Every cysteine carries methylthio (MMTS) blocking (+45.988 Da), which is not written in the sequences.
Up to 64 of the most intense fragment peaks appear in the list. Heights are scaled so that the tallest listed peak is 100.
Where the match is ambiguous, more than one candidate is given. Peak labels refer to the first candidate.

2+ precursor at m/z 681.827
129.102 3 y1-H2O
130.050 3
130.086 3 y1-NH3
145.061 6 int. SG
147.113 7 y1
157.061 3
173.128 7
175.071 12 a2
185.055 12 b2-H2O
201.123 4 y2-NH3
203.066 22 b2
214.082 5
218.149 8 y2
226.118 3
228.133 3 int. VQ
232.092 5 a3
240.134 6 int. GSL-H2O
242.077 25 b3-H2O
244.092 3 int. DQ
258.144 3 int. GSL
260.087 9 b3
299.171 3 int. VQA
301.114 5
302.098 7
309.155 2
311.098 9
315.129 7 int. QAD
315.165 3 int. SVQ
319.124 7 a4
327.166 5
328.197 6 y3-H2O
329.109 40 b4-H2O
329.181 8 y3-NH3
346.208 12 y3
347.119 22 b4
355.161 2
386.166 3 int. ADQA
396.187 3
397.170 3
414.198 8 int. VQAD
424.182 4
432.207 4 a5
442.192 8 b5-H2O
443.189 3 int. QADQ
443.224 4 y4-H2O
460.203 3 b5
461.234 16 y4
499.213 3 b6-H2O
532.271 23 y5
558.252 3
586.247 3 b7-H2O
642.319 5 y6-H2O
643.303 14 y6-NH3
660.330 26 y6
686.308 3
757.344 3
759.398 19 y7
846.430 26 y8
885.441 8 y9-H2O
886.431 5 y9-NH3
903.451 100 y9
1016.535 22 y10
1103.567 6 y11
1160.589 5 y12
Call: DSGSLGSVQADQAK (high)
Calculated monoisotopic mass: 1361.6423 Da | Intensity explained: 89% | Bonds covered: 12 of 13 | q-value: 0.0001 | Protein match: Uncharacterized protein (AXG93_163s1270, A0A176VCA7) | Residues: 936-949 | Organism: Marchantia polymorpha

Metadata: Organism(s): Marchantia polymorpha. Proteolysis was carried out with trypsin. Spectra were recorded on Orbitrap Exploris 480 using HCD fragmentation.